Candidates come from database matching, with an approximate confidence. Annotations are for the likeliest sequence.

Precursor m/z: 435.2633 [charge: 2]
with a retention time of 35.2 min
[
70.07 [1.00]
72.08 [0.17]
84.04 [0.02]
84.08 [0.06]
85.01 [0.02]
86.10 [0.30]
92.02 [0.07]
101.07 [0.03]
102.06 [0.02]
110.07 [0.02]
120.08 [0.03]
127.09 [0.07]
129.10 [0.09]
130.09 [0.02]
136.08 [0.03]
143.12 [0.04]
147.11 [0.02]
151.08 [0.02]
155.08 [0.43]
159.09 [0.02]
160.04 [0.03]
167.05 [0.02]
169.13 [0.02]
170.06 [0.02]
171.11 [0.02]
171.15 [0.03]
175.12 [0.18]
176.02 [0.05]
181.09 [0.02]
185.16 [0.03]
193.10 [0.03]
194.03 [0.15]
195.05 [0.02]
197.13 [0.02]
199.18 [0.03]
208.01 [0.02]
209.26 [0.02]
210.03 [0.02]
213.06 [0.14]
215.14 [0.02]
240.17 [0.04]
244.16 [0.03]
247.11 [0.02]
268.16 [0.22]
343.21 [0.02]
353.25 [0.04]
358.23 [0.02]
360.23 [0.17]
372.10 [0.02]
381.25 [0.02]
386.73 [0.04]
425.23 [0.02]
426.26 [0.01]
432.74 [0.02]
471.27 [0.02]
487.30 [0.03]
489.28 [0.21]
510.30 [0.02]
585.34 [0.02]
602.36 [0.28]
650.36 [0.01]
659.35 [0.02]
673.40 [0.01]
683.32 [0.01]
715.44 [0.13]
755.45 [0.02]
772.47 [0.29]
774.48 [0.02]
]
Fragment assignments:
  175.12 y1+
  360.23 y3+
  489.28 y4+
  602.36 y5+
  715.44 y6+
  358.23 y6++
  772.47 y7+
  386.73 y7++
  155.08 b2+
  268.16 b3+
  381.25 b4+
  510.30 b5+
  343.21 y3-NH3+
  471.27 y4-H2O+
  585.34 y5-NH3+
  127.09 a2+
  240.17 a3+
  353.25 a4+
  143.12 internal GL-CO
  171.11 internal GL
  70.07 P immonium
  84.04 E-H2O immonium
  84.08 K-NH3 immonium
  86.10 L/I immonium
  102.06 E immonium
Suggested sequence: PGLLEGKR (confidence 99%)
PTMs: none; Monoisotopic mass: 868.5131 Da; Mass error: -1.2 ppm; Intensity explained: 71%; Protein match: Enoyl-[acyl-carrier-protein] reductase [NADH] (RAM_25150, A0A9R0NZJ6); Species: Amycolatopsis mediterranei; Residues whose order the peaks leave open: G6-K7

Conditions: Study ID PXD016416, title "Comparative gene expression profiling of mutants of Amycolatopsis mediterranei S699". Organism(s): Amycolatopsis mediterranei S699. Conditions of this sample: material: cells. The protein sample was treated with trypsin for digestion. Run on Q Exactive.